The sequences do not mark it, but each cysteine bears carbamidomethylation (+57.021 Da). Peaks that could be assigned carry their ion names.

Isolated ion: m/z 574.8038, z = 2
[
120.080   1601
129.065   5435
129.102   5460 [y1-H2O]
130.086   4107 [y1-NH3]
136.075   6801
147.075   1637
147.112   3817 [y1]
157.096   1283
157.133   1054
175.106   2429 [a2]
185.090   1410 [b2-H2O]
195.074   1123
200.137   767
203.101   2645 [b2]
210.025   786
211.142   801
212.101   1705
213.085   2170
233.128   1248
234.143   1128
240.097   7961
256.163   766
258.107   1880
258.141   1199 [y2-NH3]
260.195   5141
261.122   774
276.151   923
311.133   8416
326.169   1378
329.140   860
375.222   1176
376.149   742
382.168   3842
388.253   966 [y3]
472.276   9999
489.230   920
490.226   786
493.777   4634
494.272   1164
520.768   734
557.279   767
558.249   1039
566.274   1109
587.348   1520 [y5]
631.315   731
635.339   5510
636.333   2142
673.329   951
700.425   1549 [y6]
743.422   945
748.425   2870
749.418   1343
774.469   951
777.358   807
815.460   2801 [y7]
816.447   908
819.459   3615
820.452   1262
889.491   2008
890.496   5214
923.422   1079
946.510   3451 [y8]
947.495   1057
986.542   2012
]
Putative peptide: TTMDLAQLQK (0.95)
Modified residues: none
Formula: C48H85N13O17S
Mass error: +2.0 ppm
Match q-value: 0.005
Precursor neutral mass: 1147.593 Da
Probably co-isolated: EQAALYPDIK (2+, m/z 574.30): 258.107 = b2; 260.195 = y2; 375.222 = y3; 472.276 = y4; 635.339 = y5; 748.425 = y6; 819.459 = y7; 890.496 = y8

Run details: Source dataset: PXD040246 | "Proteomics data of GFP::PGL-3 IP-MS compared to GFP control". The sample was prepared from Caenorhabditis elegans. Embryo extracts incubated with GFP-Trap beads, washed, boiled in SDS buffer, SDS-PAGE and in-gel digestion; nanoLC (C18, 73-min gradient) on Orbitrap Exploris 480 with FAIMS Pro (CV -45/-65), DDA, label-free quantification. Protease for the digest: trypsin. Fragmentation: HCD; instrument: Orbitrap Exploris 480.